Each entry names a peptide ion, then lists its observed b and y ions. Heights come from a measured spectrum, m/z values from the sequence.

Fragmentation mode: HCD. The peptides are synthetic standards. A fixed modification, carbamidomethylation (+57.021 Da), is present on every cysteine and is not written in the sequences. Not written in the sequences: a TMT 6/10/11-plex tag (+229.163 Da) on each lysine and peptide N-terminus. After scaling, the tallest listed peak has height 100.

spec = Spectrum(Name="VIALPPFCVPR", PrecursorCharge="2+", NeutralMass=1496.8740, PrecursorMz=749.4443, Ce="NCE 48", peak_list=[(175.119,25,"y1"),(272.172,38,"y2"),(329.239,99,"b1"),(371.240,8,"y3"),(442.323,78,"b2"),(513.360,100,"b3"),(531.271,6,"y4"),(626.444,63,"b4"),(678.339,3,"y5"),(775.392,7,"y6"),(872.445,21,"y7"),(985.529,3,"y8"),(1056.566,5,"y9"),(1169.650,4,"y10")])

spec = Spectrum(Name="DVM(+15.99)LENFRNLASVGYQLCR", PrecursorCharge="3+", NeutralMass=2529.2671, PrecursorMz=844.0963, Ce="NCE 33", peak_list=[(175.119,75,"y1"),(345.197,75,"b1"),(444.266,25,"b2"),(792.409,50,"y13(2+)"),(796.377,50,"y6"),(818.422,25,"b12(2+)"),(833.428,25,"b5"),(849.431,100,"y14(2+)"),(896.467,25,"b14(2+)"),(982.477,25,"y8"),(1053.515,25,"y9")])

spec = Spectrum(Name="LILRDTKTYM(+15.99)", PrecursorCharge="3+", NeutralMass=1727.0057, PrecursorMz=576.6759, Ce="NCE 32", peak_list=[(166.053,50,"y1"),(329.117,29,"y2"),(343.254,38,"b1"),(363.265,46,"b4(2+)"),(420.779,100,"b5(2+)"),(430.164,12,"y3"),(456.338,62,"b2"),(471.303,12,"b6(2+)"),(569.422,33,"b3"),(693.387,46,"y9(2+)"),(781.987,29,"b9(2+)"),(888.470,21,"y5"),(1003.497,17,"y6")])

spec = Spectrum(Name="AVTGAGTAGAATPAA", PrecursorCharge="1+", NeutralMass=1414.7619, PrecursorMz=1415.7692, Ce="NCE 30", peak_list=[(258.145,13,"y3"),(400.276,30,"b2"),(501.323,32,"b3"),(558.345,15,"b4"),(629.382,29,"b5"),(686.403,21,"b6"),(787.451,52,"b7"),(858.488,45,"b8"),(915.510,51,"b9"),(986.547,100,"b10"),(1057.584,96,"b11"),(1158.632,90,"b12")])